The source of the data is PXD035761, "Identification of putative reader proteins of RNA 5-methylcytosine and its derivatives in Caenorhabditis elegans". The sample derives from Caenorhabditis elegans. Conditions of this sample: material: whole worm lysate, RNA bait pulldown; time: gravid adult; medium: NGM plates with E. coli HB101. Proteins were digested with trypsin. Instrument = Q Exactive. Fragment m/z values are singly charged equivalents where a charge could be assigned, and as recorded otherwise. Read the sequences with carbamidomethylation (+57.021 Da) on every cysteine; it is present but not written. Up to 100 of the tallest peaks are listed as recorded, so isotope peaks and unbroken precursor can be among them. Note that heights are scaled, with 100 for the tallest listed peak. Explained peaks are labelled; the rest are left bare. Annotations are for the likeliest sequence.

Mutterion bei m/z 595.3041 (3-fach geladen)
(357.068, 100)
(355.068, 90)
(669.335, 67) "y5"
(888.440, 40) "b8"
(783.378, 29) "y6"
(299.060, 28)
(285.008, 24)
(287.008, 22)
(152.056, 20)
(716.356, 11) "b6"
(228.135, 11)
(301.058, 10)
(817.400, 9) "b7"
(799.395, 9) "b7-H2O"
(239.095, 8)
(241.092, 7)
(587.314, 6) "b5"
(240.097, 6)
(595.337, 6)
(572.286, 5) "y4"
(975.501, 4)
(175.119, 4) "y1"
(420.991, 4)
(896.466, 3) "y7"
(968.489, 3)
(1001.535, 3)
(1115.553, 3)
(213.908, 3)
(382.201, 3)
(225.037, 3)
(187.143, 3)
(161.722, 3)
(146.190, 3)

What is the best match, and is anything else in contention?
RDTTLETALNPYAYR
Posterior probability: 0.99